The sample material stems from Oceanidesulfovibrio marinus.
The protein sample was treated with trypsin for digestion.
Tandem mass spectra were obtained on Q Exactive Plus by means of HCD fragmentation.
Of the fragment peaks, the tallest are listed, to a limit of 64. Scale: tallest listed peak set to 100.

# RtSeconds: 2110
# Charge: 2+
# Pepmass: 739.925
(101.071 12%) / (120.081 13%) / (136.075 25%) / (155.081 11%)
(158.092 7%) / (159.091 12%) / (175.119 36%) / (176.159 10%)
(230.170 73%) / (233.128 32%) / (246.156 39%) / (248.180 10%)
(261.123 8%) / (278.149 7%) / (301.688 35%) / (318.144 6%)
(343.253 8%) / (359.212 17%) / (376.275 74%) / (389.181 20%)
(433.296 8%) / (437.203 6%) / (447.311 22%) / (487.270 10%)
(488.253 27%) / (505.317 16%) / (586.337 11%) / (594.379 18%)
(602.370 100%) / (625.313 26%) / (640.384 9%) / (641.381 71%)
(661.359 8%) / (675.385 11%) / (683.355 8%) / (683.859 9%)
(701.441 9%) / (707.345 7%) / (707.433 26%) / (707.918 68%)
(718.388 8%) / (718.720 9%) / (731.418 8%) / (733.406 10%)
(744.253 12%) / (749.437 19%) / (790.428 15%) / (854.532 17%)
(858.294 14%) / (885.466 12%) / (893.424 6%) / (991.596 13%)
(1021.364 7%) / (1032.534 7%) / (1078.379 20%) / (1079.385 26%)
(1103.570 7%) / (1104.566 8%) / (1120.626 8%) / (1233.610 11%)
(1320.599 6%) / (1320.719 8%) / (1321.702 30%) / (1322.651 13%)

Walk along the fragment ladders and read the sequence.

The neutral mass calculated from the precursor m/z 739.925 and charge 2+ is 1477.835 Da.

y ions: C-terminus first, starting mass water plus a proton (19.018):
y1 376.275: +357.257 = K(+229.16)
y2 447.311: +71.036 = A
y3 594.379: +147.068 = F
y5 854.532: +260.153 = possibly F + L/I (order not shown)
y6 991.596: +137.064 = H
y7 1120.626: +129.030 = E
The last y ion falls 358.22 short of MH+, which corresponds to E with the terminal +229.16

Reading the b ions from the N-terminus, with a proton (1.007) as the start:
b1 359.212: +358.205 = E with the terminal +229.16
b2 488.253: +129.041 = E
b3 625.313: +137.060 = H
b5 885.466: +260.153 = possibly F + L/I (order not shown)
b6 1032.534: +147.068 = F
b7 1103.570: +71.036 = A
MH+ - H2O - last b ion: 357.26 = K(+229.16)

Putting the steps together: [TMT6plex]-EEH{260.153}FAK[TMT6plex]. This is not a full sequence.

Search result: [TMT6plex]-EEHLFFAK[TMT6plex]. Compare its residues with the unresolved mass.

The gap of 260.153 is LF, calculated 260.152.
Calculated mass 1477.833 Da; observed 1477.835 Da.

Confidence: 0.99
Ion assignments: 376.275 = y(1) | 447.311 = y(2) | 594.379 = y(3) | 854.532 = y(5) | 991.596 = y(6) | 1120.626 = y(7) | 359.212 = b(1) | 488.253 = b(2) | 625.313 = b(3) | 885.466 = b(5) | 1032.534 = b(6) | 1103.570 = b(7) | 120.081 = immonium F | 230.170 = cleaved tag
Probable co-eluting peptide: [TMT6plex]-GAEVFGWQEAR, 2+, precursor 739.89. Ions: 175.119 = y(1) | 246.156 = y(2) | 487.270 = b(3) | 586.337 = b(4) | 733.406 = b(5) | 790.428 = b(6) | 893.424 = y(7) | 1104.566 = b(8) | 1233.610 = b(9)